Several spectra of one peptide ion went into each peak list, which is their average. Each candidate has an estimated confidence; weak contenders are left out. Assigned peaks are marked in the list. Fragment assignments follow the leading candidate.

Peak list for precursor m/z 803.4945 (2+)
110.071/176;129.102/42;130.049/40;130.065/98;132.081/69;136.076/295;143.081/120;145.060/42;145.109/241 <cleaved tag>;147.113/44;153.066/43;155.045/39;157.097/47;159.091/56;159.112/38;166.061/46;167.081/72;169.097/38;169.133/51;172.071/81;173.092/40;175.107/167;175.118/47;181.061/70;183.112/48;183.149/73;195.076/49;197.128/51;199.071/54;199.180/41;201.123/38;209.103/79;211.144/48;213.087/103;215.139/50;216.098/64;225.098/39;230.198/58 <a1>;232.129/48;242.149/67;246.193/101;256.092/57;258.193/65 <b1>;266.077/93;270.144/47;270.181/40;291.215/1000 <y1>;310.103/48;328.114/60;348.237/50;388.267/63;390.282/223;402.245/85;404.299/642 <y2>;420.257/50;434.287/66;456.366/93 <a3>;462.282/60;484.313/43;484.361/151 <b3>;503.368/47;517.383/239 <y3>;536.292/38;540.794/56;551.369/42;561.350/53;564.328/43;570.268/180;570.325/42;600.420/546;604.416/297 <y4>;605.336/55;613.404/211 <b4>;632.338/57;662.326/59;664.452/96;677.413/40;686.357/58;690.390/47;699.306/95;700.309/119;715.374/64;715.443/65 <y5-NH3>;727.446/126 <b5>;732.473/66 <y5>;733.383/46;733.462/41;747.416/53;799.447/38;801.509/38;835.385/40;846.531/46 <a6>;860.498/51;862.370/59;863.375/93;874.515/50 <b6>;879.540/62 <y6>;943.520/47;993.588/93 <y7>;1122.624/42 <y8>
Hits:
1. (+144.10)-ILIENFQSLLK(+144.10) | near certain, 99%
Molecular formula: C70[13C]6H128N16[15N]2O19 | Calculated mass: 1604.9745 Da | Explained intensity: 37% | Bond coverage: 9 of 10 | Order taken from the database: none

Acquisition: Organism of origin: Plasmodium falciparum. Fragmentation type: HCD.